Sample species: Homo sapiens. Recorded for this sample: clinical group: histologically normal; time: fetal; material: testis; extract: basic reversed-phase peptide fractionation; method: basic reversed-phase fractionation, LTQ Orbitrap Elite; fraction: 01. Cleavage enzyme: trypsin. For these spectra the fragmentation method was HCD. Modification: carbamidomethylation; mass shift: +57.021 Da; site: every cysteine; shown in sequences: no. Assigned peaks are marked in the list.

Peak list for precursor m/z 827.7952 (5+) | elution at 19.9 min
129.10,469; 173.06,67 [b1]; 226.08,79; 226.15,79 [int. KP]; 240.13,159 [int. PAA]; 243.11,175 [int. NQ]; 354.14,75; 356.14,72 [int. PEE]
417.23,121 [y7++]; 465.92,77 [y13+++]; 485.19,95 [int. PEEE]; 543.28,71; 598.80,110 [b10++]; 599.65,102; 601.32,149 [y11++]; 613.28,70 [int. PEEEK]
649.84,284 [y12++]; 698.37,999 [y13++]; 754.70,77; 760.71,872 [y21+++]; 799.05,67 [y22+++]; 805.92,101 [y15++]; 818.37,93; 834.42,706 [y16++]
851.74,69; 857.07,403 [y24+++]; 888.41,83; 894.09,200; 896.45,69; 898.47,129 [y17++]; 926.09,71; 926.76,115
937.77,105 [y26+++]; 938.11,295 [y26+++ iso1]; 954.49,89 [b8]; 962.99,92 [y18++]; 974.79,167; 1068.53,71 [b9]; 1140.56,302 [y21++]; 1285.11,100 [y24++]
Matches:
1. [Carbamyl]-EKPKEVAENQQNQSSDPEEEKGSQPPPAAESQSSLRR, 0.90
Elemental formula: C168H272N54O68
Error: -2.2 ppm
Share of listed intensity explained: 77%
From protein: Band 4.1-like protein 2 (EPB41L2, O43491)
Location: 25-61
Organism: Homo sapiens
Observed mass: 4133.940 Da
Order not shown by the fragments: K2-E8, N12-Q13, P17-E19, S23-Q24, P27-E30, S31-R37